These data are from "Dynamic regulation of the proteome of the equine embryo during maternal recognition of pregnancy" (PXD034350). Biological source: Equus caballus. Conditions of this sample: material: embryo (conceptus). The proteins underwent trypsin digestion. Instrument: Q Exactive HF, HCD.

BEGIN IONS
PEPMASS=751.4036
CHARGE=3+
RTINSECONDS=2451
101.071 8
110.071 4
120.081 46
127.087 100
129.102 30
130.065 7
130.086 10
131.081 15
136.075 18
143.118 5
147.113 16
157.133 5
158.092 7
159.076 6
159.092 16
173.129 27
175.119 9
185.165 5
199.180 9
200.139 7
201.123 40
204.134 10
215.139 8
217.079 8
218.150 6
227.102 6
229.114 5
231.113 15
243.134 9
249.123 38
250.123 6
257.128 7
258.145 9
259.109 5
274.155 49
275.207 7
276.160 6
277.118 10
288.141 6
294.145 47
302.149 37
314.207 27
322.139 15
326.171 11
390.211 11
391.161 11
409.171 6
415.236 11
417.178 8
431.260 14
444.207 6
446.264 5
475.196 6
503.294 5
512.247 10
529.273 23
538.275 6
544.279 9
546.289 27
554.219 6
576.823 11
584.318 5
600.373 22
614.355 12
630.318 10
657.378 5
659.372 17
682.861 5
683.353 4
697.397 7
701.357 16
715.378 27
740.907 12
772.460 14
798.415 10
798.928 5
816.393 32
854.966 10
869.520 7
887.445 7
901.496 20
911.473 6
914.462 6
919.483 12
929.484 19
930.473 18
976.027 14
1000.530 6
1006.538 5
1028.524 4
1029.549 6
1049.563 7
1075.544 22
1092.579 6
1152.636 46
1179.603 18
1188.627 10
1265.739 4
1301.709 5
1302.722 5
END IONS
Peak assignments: imm F (120.081), a1 (127.087), y1-H2O (129.102), y1-NH3 (130.086), y1 (147.113), y2-H2O (258.145), a2 (274.155), y2 (276.160), b2 (302.149), b3 (415.236), internal-LDTN (444.207), y4 (446.264), b4 (544.279), y11++ (576.823), y6 (614.355), y14++ (740.907), y15++ (798.415), y16++ (854.966), y8 (869.520), y17++ (919.483), y18++ (976.027), y19++ (1049.563), y11 (1152.636), b10-H2O (1179.603), y12 (1265.739)
Candidate: [Carbamidomethyl]-PFLELDTNLPADRVPAGLEK
Reliability: high
Mods: carbamidomethylation on the N-terminus
Elemental formula: C101H162N26O32
Intensity explained: 36%
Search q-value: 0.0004
Protein match: D-dopachrome decarboxylase (DDT, A0A9L0T8N9)
Order not fixed by the main ion series: T7-N8, P10-D12, R13-V14, P15-A16, G17-L18